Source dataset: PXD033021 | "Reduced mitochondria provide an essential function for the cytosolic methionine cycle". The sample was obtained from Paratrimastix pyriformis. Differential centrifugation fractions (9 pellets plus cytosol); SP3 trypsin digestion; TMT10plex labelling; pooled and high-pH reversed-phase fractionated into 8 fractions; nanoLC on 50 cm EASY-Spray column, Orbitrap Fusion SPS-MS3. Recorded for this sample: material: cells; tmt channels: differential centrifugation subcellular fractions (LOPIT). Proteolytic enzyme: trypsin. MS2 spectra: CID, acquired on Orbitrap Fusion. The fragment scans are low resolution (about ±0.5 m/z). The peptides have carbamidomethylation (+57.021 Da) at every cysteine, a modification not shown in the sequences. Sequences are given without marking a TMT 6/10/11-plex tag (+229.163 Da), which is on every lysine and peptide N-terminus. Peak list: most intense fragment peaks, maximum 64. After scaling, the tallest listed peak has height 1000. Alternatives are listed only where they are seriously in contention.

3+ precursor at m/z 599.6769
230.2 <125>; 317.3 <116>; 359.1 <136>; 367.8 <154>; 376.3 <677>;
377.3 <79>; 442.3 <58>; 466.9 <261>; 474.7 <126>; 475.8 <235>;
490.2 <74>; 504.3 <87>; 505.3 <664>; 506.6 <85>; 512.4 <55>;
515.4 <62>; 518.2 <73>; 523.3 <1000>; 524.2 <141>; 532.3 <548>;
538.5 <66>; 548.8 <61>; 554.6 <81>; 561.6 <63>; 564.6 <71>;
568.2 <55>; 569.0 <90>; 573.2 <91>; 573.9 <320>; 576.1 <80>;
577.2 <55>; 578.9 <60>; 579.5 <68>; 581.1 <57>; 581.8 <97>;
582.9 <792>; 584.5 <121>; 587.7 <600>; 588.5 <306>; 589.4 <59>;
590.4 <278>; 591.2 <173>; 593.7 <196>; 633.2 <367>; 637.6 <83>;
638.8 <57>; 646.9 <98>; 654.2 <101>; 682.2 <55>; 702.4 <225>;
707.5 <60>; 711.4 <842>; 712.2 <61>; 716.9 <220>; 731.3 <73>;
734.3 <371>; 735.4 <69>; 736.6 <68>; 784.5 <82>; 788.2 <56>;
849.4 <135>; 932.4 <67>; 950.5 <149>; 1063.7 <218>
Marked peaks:
m/z 376.3: y1
m/z 505.3: y2
m/z 317.3: y3(2+)
m/z 734.3: y4
m/z 367.8: y4(2+)
m/z 474.7: y6(2+)
m/z 702.4: b5
m/z 849.4: b6
m/z 950.5: b7
m/z 475.8: b7(2+)
m/z 1063.7: b8
m/z 582.9: b9(2+)
m/z 646.9: b10(2+)
m/z 711.4: b11(2+)
m/z 932.4: b7-18
m/z 466.9: b7-18(2+)
m/z 523.3: b8-18(2+)
m/z 573.9: b9-18(2+)
m/z 504.3: a3
m/z 532.3: b3 or b8(2+)
m/z 633.2: y9(2+) or y3
m/z 593.7: p-18(3+)
m/z 377.3: y1 isotope
m/z 735.4: y4 isotope
Plausible peptides:
1. QSSGLFTITQEK, 99%
Chemical formula: C74[13C]8H135N17[15N]2O25
Monoisotopic mass: 1796.0086 Da
Backbone bonds with an ion: 7 of 11
From protein: Chs5-Arf1p-binding protein BUD7/BCH1 (PAPYR_5687, A0ABQ8UGX9)
Residues: 47-58
Organism: Paratrimastix pyriformis
Observed mass: 1796.009 Da